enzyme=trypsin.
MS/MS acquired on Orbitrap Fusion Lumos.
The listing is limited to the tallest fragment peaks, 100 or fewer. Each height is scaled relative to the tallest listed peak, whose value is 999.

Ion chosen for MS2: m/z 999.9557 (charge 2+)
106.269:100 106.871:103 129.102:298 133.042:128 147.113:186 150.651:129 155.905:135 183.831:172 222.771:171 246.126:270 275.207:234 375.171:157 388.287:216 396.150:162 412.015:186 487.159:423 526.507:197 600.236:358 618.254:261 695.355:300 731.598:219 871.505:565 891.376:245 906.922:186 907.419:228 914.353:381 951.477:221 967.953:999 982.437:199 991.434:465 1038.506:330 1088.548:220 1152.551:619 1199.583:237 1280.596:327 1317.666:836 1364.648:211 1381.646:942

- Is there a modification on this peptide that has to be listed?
  Yes, it is modified: carbamidomethylation on C5, carbamidomethylation on C13 and oxidation on M14.

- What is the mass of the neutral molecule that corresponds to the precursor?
  First m/z − 1.00728, then × 2: 1997.897 Da.

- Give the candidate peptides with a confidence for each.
  1) GEGTC(cam)ITQNSQQC(cam)M(ox)LKK | 99%

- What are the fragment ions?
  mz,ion
129.10,y1-H2O
133.04,immonium C(cam)
147.11,y1
275.21,y2
375.17,internal TC(cam)I
388.29,y3
487.16,b5-H2O
600.24,b6-H2O
618.25,b6
695.36,y5
906.92,y15(2+)
907.42,y15(2+) 13C
951.48,y7
967.95,p-CH4SO(2+)
991.43,p-NH3(2+)
1038.51,y8
1088.55,y9-CH4SO
1152.55,y9
1280.60,y10
1381.65,y11

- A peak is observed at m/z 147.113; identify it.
  m/z 147.113, ion y1, the last residue (K), charge 1+.

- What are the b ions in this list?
  b6.

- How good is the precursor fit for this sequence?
  Against the calculated m/z of 999.9557, the error is 0.0 ppm.